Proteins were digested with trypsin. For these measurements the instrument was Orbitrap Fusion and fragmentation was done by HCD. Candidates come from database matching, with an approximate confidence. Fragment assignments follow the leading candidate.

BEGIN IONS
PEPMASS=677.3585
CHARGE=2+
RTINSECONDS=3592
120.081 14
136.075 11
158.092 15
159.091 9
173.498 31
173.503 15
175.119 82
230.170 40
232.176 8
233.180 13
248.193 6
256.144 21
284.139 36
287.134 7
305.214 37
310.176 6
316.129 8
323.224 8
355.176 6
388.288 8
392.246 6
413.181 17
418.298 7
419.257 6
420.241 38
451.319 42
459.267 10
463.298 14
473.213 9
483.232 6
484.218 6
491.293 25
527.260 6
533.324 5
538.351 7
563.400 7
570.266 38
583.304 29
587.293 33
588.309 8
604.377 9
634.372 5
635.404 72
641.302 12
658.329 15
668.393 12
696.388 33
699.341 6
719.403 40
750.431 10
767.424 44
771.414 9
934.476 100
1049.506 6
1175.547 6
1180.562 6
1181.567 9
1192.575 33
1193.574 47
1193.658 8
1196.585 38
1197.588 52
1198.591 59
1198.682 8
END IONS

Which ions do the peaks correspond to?
175.119 y1 +R
587.293 y4 +PWE
658.329 y5 +A
771.414 y6 +I
934.476 y7 +Y
420.241 b1 +[+304.2071]-D
583.304 b2 +Y
696.388 b3 +I
767.424 b4 +A
158.092 y1-NH3
287.134 y2-NH3
473.213 y3-NH3
570.266 y4-NH3
641.302 y5-NH3
392.246 a1
668.393 a3
355.176 APW internal
413.181 PWE internal
484.218 APWE internal
136.075 imm Y
159.091 imm W
305.214 cleaved tag

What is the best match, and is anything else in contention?
[+304.2071]-DYIAPWER
Estimated confidence: 0.99

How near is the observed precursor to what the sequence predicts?
The calculated m/z is 677.3597, so the error is -1.8 ppm.